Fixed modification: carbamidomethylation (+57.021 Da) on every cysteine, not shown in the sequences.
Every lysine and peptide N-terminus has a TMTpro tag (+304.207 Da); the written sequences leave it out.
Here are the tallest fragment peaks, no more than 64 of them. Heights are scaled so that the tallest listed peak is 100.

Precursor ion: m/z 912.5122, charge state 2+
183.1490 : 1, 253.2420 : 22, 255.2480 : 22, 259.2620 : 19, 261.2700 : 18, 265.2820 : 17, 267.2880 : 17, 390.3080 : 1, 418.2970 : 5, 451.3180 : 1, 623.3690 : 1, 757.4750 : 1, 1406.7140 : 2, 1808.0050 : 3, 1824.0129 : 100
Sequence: LPLEMNAQGDK 0.90
Modifications: only the fixed ones
Molecular formula: C67[13C]14H136N16[15N]4O24S
Monoisotopic mass: 1823.0108 Da
Precursor mass error: -0.5 ppm
Matched intensity: 48%
Source protein: Testin (Tes, A0A9J7KEE1)
Taxon: Cricetulus griseus
Observed mass: 1823.010 Da
Explained peaks: 418.2970 b(1)+, 451.3180 y(1)+, 623.3690 y(3)+, 757.4750 b(4)+, 1406.7140 y(10)+, 1824.0129 prec+

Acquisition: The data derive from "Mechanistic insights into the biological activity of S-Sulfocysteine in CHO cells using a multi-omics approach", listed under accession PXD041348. The sample was obtained from Cricetulus griseus. Protease for the digest: trypsin. Spectra from timsTOF Pro.